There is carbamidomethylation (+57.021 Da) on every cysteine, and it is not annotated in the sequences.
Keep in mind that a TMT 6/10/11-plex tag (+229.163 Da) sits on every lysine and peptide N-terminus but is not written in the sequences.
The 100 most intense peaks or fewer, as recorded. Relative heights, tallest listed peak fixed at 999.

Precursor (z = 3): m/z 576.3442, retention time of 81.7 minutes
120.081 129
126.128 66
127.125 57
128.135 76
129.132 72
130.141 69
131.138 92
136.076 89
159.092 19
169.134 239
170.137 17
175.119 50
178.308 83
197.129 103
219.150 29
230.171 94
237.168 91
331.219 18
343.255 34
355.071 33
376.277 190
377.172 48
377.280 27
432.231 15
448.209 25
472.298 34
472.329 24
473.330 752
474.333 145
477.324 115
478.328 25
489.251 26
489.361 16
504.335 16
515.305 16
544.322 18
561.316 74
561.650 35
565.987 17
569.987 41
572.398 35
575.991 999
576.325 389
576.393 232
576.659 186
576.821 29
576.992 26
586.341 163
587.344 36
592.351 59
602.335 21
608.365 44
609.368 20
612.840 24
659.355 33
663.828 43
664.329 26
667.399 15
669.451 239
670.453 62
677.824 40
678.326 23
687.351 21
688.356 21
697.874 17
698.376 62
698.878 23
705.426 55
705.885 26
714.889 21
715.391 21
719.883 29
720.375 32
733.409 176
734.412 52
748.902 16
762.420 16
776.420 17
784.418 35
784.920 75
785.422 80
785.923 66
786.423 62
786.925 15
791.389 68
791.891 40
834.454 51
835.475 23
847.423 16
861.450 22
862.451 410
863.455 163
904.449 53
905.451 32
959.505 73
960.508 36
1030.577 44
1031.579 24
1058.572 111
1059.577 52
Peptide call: IENFEPVPVPK
Match confidence: 99%
PTMs: only the fixed ones
Monoisotopic mass: 1726.0071 Da
Precursor mass error: +2.1 ppm
Intensity explained: 50%
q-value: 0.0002
Stretches of unproven order: none
Fragment assignments: 120.08 (immonium F), 126.13 (reporter ion), 127.13 (reporter ion), 128.14 (reporter ion), 129.13 (reporter ion), 130.14 (reporter ion), 131.14 (reporter ion), 169.13 (int PV-CO), 170.14 (int PV-CO iso1), 197.13 (int PV), 230.17 (cleaved tag), 237.17 (y2++), 343.26 (b1+), 376.28 (y1+), 377.28 (y1+ iso1), 472.30 (b2+), 473.33 (y2+), 474.33 (y2+ iso1), 572.40 (y3+), 586.34 (b3+), 587.34 (b3+ iso1), 669.45 (y4+), 670.45 (y4+ iso1), 733.41 (b4+), 734.41 (b4+ iso1), 834.45 (a5+), 862.45 (b5+), 863.46 (b5+ iso1), 959.51 (b6+), 960.51 (b6+ iso1), 1030.58 (a7+), 1031.58 (a7+ iso1), 1058.57 (b7+), 1059.58 (b7+ iso1)

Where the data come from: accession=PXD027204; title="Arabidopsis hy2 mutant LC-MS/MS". The sample derives from Arabidopsis thaliana. Sample conditions: strain: Col-4; material: seedlings; genotype: wild type; medium: half-strength Murashige and Skoog, 1% sucrose, agar; fraction: 5. Proteolysis was carried out with trypsin. Instrument used: Orbitrap Fusion Lumos. Fragmentation used: HCD.